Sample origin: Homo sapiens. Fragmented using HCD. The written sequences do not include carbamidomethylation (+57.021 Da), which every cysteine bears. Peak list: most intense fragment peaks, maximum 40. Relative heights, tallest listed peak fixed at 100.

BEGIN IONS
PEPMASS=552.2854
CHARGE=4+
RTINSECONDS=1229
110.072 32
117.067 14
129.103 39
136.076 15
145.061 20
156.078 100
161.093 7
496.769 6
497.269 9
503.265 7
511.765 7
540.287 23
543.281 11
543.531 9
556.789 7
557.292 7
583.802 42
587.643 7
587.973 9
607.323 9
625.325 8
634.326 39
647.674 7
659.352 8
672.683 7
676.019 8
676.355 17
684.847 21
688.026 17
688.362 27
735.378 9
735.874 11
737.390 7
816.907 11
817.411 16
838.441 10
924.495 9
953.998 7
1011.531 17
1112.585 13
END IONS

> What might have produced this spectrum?
GSSTIKYTTTSSSSRKSYKH
Probability: 0.99

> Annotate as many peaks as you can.
* 110.072 = imm(H)
* 117.067 = a2
* 136.076 = imm(Y)
* 145.061 = b2
* 156.078 = y1
* 496.769 = y8^2
* 511.765 = b10-H2O^2
* 540.287 = y9^2
* 557.292 = b6-NH3
* 583.802 = y10^2
* 587.643 = y15^3
* 587.973 = y15^3+i
* 634.326 = y11^2
* 684.847 = y12^2
* 688.026 = y18^3
* 688.362 = y18^3+i
* 735.378 = y13^2
* 735.874 = y13^2+i
* 737.390 = b7
* 816.907 = y14^2
* 817.411 = y14^2+i
* 838.441 = b8

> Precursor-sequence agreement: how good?
m/z calculated: 552.2829. Resulting error: +4.5 ppm.

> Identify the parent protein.
Keratin, type II cytoskeletal 6A (KRT6A, P02538), residues 545 to 564; the same sequence is also encoded elsewhere (other genes: 2).